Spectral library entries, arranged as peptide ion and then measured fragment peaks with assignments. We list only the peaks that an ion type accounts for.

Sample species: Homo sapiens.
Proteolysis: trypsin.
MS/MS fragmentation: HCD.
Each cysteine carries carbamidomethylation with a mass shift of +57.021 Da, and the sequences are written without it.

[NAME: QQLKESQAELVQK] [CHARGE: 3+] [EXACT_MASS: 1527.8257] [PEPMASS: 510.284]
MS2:
129.1026 Th / 52 y1-H2O
130.0868 Th / 12 y1-NH3
147.1130 Th / 23 y1
240.0982 Th / 26 b2-NH3
257.1614 Th / 16 y2-H2O
258.1447 Th / 31 y2-NH3
275.1718 Th / 27 y2
352.1983 Th / 12 b3-H2O
353.1804 Th / 11 b3-NH3
374.2415 Th / 23 y3
487.3230 Th / 38 y4
504.2800 Th / 100 prec-H2O^3
569.3011 Th / 18 b10-H2O^2
580.3192 Th / 16 y10^2
610.3220 Th / 19 b5-NH3
616.3682 Th / 40 y5
636.8589 Th / 13 y11^2
687.4048 Th / 58 y6
697.3524 Th / 13 b6-NH3
$$$$
How sure: confident

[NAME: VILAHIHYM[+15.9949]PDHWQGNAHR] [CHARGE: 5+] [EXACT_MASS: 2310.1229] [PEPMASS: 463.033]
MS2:
110.0719 Th / 71 Imm-H
136.0762 Th / 26 Imm-Y
157.1338 Th / 16 LA-CO internal
159.0920 Th / 48 Imm-W
175.1194 Th / 33 y1
185.1306 Th / 7 LA internal
185.1653 Th / 100 a2
209.1038 Th / 44 AH internal
213.1602 Th / 20 b2
223.1559 Th / 29 HI-CO internal
251.1506 Th / 33 HI internal
301.1300 Th / 9 HY internal
312.1784 Th / 10 y2
322.1875 Th / 40 LAH internal
350.1465 Th / 7 PDH internal
383.2154 Th / 10 y3
459.2501 Th / 7 AHIH internal
497.2567 Th / 9 y4
503.2428 Th / 9 y8^2
554.2802 Th / 58 y5
609.2838 Th / 9 y10^2
665.3118 Th / 14 y6-NH3
682.3390 Th / 39 y6
868.4187 Th / 15 y7
$$$$
How sure: confident

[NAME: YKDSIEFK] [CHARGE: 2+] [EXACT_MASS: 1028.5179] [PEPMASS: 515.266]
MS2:
120.0805 Th / 10 Imm-F
129.1021 Th / 100 y1-H2O
130.0860 Th / 12 y1-NH3
136.0756 Th / 50 Imm-Y
147.1127 Th / 18 y1
243.1340 Th / 5 IE internal
275.1388 Th / 5 b2-NH3
276.1700 Th / 3 y2-H2O
292.1655 Th / 4 b2
294.1808 Th / 35 y2
298.1392 Th / 9 DSI-H2O internal
316.1504 Th / 6 DSI internal
330.1653 Th / 3 SIE internal
405.2124 Th / 9 y3-H2O
407.1916 Th / 4 b3
423.2231 Th / 9 y3
425.2206 Th / 6 y7-NH3^2
433.7342 Th / 8 y7^2
445.1911 Th / 8 DSIE internal
623.3394 Th / 9 y5
720.3560 Th / 3 y6-H2O
738.3655 Th / 39 y6
866.4605 Th / 10 y7
$$$$
How sure: confident

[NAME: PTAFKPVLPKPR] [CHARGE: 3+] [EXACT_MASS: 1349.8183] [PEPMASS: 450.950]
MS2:
120.0811 Th / 19 Imm-F
171.1130 Th / 27 a2
175.1192 Th / 12 y1
199.1079 Th / 12 b2
249.1636 Th / 18 y4^2
272.1722 Th / 15 y2
403.7661 Th / 12 y7^2
467.8126 Th / 11 y8^2
497.3201 Th / 100 y4
610.4047 Th / 19 y5
627.3911 Th / 21 y11^2
806.5250 Th / 79 y7
$$$$
How sure: confident

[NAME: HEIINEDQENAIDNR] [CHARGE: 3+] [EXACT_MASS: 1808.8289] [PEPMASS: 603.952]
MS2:
110.0721 Th / 9 Imm-H
175.1197 Th / 15 y1
226.0827 Th / 7 NE-H2O internal
244.0934 Th / 13 NE internal
249.0999 Th / 7 b2-H2O
267.1093 Th / 28 b2
272.1365 Th / 14 y2-NH3
289.1625 Th / 100 y2
362.1840 Th / 27 b3-H2O
380.1955 Th / 26 b3
404.1910 Th / 26 y3
493.2785 Th / 14 b4
517.2768 Th / 14 y4
588.3141 Th / 11 y5
607.3179 Th / 20 b5
702.3564 Th / 36 y6
831.4051 Th / 9 y7
$$$$
How sure: confident